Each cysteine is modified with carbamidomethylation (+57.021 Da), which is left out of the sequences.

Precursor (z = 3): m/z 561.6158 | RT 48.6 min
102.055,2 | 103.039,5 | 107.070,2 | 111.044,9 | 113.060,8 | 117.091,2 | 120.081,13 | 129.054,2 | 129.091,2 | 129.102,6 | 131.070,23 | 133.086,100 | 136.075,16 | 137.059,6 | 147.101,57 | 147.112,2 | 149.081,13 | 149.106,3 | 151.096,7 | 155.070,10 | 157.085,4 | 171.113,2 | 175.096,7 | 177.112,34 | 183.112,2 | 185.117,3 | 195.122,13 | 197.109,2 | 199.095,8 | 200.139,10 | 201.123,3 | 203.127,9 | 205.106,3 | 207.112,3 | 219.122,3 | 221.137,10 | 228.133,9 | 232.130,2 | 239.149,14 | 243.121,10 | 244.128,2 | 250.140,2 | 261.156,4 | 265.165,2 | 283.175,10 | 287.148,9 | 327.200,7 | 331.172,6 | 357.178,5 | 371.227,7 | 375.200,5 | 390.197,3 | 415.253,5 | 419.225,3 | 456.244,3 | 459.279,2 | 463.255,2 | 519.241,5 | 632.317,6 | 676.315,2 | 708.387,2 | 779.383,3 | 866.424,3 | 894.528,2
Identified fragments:
m/z 147.112: y1 +K
m/z 261.156: y2 +N
m/z 390.197: y3 +E
m/z 519.241: y4 +E
m/z 632.317: y5 +L
m/z 779.383: y6 +F
m/z 866.424: y7 +S
m/z 228.133: b2 +NL
m/z 357.178: b3 +E
m/z 456.244: b4 +V
m/z 129.102: y1-H2O
m/z 244.128: y2-NH3
m/z 200.139: a2
m/z 102.055: Imm-E
m/z 120.081: Imm-F
m/z 136.075: Imm-Y
Rank 1: NLEVPTYSFLEENK
Confidence: high, 99%
Other possibilities: nothing close
Modified residues: none
Chemical formula: C76H115N17O26
Error: +3.4 ppm
Explained intensity: 17%
Cleavages seen: 10 of 13
Termini: one end was not made by the enzyme

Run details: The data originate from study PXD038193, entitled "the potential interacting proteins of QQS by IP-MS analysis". organism=Arabidopsis thaliana. The sample: material: anthers; time: flower stage 12-15; genotype: QQS overexpression (35S:QQS-GFP); extract: anti-GFP immunoprecipitation. The peptides result from digestion with trypsin. Instrument: LTQ, HCD.